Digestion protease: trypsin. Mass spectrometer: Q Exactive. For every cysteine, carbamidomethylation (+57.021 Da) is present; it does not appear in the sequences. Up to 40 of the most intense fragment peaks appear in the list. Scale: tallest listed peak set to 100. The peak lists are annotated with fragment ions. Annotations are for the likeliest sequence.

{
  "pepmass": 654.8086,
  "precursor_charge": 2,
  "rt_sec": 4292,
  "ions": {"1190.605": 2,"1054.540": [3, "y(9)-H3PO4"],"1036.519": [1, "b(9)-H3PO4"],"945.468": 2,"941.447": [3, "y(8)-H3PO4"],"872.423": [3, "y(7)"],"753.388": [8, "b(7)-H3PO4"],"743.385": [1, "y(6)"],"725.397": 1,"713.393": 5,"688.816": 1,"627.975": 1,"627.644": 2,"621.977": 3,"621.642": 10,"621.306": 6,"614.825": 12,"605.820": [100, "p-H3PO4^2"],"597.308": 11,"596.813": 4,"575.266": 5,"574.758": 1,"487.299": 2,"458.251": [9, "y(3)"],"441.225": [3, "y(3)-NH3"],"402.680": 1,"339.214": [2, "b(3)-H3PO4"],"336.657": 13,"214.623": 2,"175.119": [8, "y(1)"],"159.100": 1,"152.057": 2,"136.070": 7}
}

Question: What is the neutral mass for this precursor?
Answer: From (m/z − 1.00728) × 2 we get 1307.603 Da.

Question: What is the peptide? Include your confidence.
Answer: RLS[+79.9663]EGVEPWR
ID confidence: confident

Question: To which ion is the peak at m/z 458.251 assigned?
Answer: The ion observed at m/z 458.251 is y(3). It represents the last 3 residues (PWR), charge 1+.